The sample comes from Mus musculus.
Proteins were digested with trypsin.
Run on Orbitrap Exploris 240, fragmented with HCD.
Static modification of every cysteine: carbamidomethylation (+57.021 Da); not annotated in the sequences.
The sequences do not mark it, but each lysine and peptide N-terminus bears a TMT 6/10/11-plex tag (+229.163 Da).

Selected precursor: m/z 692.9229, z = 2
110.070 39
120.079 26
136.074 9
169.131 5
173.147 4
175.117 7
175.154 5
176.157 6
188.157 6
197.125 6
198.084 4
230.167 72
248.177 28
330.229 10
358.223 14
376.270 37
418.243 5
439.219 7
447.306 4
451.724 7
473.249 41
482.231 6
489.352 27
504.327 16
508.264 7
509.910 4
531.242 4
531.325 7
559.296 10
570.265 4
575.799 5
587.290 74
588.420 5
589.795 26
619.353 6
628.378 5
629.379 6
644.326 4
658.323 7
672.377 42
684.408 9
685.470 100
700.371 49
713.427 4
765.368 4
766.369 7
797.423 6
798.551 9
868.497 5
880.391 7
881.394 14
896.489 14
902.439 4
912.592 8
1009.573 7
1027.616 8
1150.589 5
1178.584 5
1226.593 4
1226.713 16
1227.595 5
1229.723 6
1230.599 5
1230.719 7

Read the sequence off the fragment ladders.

The precursor appears at m/z 692.9229 with charge 2+; its neutral mass is 1383.831 Da.

For the y series, read from the C-terminus and start from water plus a proton (19.018):
y1 376.270: +357.252 = K(+229.16)
y2 489.352: +113.082 = L/I
y3 588.420: +99.068 = V
y4 685.470: +97.050 = P
y5 798.551: +113.081 = L/I
y6 912.592: +114.041 = N
y7 1027.616: +115.024 = D
Subtracting the last y ion from MH+: 357.22 = Q with the terminal +229.16

b series (read from the N-terminus; start 1.007, a proton):
b1 358.223: +357.216 = Q with the terminal +229.16
b2 473.249: +115.026 = D
b3 587.290: +114.041 = N
b4 700.371: +113.081 = L/I
b5 797.423: +97.052 = P
b6 896.489: +99.066 = V
b7 1009.573: +113.084 = L/I
(MH+ - H2O) less the final b ion: 357.25 = K(+229.16)

The matching peptide is QDNIPVLK; 1383.849 Da is its calculated mass. Caveat: nothing in these steps tells L from I.

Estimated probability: 99%
Peak annotations: internal PV-CO 169.131; internal PV 197.125; cleaved tag 230.167; a(1) 330.229; b(1) 358.223; y(1) 376.270; b(2) 473.249; y(2) 489.352; a(3) 559.296; b(3)-NH3 570.265; b(3) 587.290; y(3) 588.420; a(4) 672.377; precursor-NH3(2+) 684.408; y(4) 685.470; b(4) 700.371; b(5) 797.423; y(5) 798.551; a(6) 868.497; b(6) 896.489; y(6) 912.592; b(7) 1009.573; y(7) 1027.616